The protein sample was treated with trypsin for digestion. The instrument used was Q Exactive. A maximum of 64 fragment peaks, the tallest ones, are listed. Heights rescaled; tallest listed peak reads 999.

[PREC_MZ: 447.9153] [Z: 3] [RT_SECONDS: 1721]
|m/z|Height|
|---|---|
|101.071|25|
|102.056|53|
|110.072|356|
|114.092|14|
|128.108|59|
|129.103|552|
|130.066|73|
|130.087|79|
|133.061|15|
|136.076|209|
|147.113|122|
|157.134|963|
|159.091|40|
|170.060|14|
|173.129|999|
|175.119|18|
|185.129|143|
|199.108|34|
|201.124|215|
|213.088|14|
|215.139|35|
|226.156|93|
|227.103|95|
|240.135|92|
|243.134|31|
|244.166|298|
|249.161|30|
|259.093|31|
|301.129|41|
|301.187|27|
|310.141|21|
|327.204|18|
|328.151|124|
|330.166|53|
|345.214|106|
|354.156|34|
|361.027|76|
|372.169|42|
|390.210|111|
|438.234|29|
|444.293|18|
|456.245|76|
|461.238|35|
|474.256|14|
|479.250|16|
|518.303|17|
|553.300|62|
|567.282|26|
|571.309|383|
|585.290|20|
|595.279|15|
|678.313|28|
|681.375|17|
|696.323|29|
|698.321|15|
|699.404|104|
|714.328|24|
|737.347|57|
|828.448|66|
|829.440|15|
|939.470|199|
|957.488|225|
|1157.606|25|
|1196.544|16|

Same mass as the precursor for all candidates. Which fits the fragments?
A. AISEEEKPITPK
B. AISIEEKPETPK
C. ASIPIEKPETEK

AISIEEKPETPK, candidate B.

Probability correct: 0.99
What each peak is: [(102.056, "immonium E"), (129.103, "y1-H2O"), (130.087, "y1-NH3"), (147.113, "y1"), (157.134, "a2"), (173.129, "int(IS-CO)"), (185.129, "b2"), (199.108, "int(TP)"), (201.124, "int(IS)"), (215.139, "int(IE-CO)"), (226.156, "y2-H2O"), (227.103, "int(PE)"), (243.134, "int(IE)"), (244.166, "y2"), (259.093, "int(EE)"), (310.141, "int(PET-H2O)"), (327.204, "y3-H2O"), (328.151, "int(PET)"), (330.166, "int(SIE)"), (345.214, "y3"), (456.245, "y4-H2O"), (474.256, "y4"), (479.250, "y8 2+"), (553.300, "y5-H2O"), (571.309, "y5"), (699.404, "y6"), (828.448, "y7"), (957.488, "y8"), (1157.606, "y10")]